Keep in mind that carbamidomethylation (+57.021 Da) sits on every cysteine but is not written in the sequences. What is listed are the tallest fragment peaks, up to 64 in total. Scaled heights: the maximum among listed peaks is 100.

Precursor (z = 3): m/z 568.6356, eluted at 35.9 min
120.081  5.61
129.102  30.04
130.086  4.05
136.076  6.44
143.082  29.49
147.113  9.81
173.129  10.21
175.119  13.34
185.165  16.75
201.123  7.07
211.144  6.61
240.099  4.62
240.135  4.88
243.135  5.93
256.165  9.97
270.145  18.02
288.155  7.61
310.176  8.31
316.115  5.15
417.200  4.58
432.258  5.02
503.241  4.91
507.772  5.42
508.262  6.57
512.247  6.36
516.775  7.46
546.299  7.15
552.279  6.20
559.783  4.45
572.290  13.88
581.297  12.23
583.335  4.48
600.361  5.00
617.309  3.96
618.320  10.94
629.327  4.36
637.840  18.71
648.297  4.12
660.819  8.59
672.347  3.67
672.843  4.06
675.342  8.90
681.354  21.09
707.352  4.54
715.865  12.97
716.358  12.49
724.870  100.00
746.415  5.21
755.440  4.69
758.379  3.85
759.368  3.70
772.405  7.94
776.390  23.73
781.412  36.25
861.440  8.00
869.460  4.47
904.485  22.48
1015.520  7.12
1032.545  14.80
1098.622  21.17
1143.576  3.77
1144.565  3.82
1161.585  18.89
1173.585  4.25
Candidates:
* (+43.01)-VISSIEQKTERNEK - 99%
Modifications: carbamylation on the N-terminus
Monoisotopic mass: 1702.8850 Da
Error: -0.0 ppm
Matched intensity: 73%
Backbone bonds with an ion: 11 of 13
From protein: 14-3-3 protein beta/alpha (YWHAB, P31946)
Organism: Homo sapiens
Neutral mass: 1702.885 Da
Order not shown by the fragments: R11-E13
Assignments:
129.102 → y1-H2O
130.086 → y1-NH3
143.082 → b1
147.113 → y1
173.129 → int(IS-CO)
201.123 → int(IS)
243.135 → int(IE)
256.165 → b2
270.145 → int(ISS-H2O)
288.155 → int(ISS)
417.200 → int(SSIE)
507.772 → y8-H2O 2+
508.262 → y8-NH3 2+
516.775 → y8 2+
546.299 → y4
572.290 → y9-H2O 2+
581.297 → y9 2+
629.327 → y10-NH3 2+
637.840 → y10 2+
672.843 → y11-NH3 2+
675.342 → y5
681.354 → y11 2+
715.865 → y12-H2O 2+
716.358 → y12-NH3 2+
724.870 → y12 2+
758.379 → y6-H2O
759.368 → y6-NH3
772.405 → y13-H2O 2+
776.390 → y6
781.412 → y13 2+
904.485 → y7
1015.520 → y8-NH3
1032.545 → y8
1143.576 → y9-H2O
1144.565 → y9-NH3
1161.585 → y9

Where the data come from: The sample material stems from Homo sapiens. Recorded for this sample: clinical group: histologically normal; time: adult; material: natural killer cells; extract: basic reversed-phase peptide fractionation; method: basic reversed-phase fractionation, LTQ Orbitrap Elite; fraction: 24. Cleaved with trypsin. Fragmentation method: HCD.